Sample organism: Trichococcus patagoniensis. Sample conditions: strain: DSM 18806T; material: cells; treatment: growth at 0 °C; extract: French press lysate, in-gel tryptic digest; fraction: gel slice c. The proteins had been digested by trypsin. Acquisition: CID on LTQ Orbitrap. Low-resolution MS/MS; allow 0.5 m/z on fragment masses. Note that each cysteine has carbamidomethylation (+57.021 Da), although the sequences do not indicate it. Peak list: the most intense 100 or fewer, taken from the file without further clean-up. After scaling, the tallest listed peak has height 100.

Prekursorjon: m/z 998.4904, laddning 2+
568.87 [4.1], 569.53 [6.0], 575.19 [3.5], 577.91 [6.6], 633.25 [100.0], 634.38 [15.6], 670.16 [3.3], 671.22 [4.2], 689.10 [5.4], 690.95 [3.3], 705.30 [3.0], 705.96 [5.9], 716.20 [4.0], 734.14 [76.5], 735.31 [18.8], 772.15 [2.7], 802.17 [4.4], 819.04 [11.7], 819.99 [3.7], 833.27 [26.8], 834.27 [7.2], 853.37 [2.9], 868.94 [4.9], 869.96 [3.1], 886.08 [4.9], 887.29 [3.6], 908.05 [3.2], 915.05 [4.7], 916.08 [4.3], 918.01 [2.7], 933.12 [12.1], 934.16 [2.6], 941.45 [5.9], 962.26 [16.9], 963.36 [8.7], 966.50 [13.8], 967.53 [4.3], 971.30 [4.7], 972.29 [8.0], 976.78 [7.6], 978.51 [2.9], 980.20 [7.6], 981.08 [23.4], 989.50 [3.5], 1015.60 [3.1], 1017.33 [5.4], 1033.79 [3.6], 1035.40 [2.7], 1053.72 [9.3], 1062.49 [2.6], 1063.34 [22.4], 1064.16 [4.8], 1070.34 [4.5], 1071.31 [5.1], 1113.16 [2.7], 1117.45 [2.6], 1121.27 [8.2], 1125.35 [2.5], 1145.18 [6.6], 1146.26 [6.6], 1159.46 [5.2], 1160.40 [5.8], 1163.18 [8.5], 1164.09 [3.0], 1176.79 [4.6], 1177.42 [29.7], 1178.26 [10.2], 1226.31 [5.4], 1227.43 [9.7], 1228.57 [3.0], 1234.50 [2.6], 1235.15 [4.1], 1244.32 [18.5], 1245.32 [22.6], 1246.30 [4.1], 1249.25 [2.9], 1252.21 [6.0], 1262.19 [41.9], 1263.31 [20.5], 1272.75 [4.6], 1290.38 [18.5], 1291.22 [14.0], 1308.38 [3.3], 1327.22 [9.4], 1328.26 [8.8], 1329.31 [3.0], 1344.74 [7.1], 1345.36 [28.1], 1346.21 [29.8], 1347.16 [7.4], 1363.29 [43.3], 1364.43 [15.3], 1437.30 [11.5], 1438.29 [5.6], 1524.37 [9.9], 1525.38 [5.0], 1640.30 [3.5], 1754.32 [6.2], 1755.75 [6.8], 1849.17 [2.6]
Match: IQDDSFLNTEVTPEM[Oxidation]LK
Reliability: 0.99
Other possibilities: none
Modifications: oxidation on M15; Error: +7.8 ppm; Matched intensity: 69%; Bond coverage: 9 of 16; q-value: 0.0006; Protein: Chorismate synthase (aroC, A0A2T5IN05); Protein's organism: Trichococcus patagoniensis; Neutral mass: 1994.966 Da
Matched peaks: 633.25 is y5; 634.38 is y5 M+1; 689.10 is b6-NH3; 705.96 is b6; 716.20 is y6-H2O; 734.14 is y6; 735.31 is y6 M+1; 802.17 is b7-NH3; 819.04 is b7; 819.99 is b7 M+1; 833.27 is y7; 834.27 is y7 M+1; 933.12 is b8; 934.16 is b8 M+1; 962.26 is y8; 963.36 is y8 M+1; 1017.33 is b9-NH3; 1063.34 is y9; 1064.16 is y9 M+1; 1145.18 is b10-H2O; 1163.18 is b10; 1164.09 is b10 M+1; 1177.42 is y10; 1178.26 is y10 M+1; 1244.32 is b11-H2O; 1245.32 is b11-NH3; 1246.30 is b11-NH3 M+1; 1262.19 is b11; 1263.31 is b11 M+1; 1290.38 is y11; 1291.22 is y11 M+1; 1345.36 is b12-H2O; 1346.21 is b12-NH3; 1347.16 is b12-NH3 M+1; 1363.29 is b12; 1364.43 is b12 M+1; 1437.30 is y12; 1438.29 is y12 M+1; 1524.37 is y13; 1525.38 is y13 M+1